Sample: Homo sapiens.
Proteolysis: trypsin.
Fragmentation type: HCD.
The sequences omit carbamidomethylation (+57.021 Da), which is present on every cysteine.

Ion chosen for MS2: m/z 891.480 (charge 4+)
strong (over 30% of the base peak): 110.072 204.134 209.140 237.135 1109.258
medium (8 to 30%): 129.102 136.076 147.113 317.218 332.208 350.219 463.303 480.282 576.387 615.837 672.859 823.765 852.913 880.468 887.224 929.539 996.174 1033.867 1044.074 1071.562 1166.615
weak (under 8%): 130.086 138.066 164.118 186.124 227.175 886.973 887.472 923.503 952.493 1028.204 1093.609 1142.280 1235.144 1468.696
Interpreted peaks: 147.113 y1, 204.134 y2, 317.218 y3, 480.282 y4, 929.539 y16++, 1044.074 y19++, 1166.615 y21++, 1235.144 y22++, 823.765 y22+++, 880.468 y24+++, 952.493 y26+++, 996.174 y27+++, 1033.867 y28+++, 1071.562 y29+++, 1109.258 y30+++, 1142.280 y31+++, 237.135 b2, 350.219 b3, 463.303 b4, 576.387 b5, 923.503 b8, 1093.609 b10, 615.837 b11++, 672.859 b12++, 852.913 b16++, 1028.204 b28+++, 129.102 y1-H2O, 130.086 y1-NH3, 186.124 y2-H2O, 332.208 b3-H2O, 209.140 a2, 886.973 parent-NH3++++, 227.175 internal II, 110.072 imm. H, 136.076 imm. Y, 887.224 parent-NH3++++ isotope, 887.472 parent-NH3++++ 2nd isotope
Best candidate: HVIILMTDGLHNMGGDPITVIDEIRDLLYIGK via the M+1 peak
Certainty: 90%
Other possibilities: none
Mods: none | Formula: C159H261N41O47S2 | Calculated mass: 3560.8735 Da | Protein's organism: Homo sapiens | Neutral mass: 3561.891 Da (M+1 peak)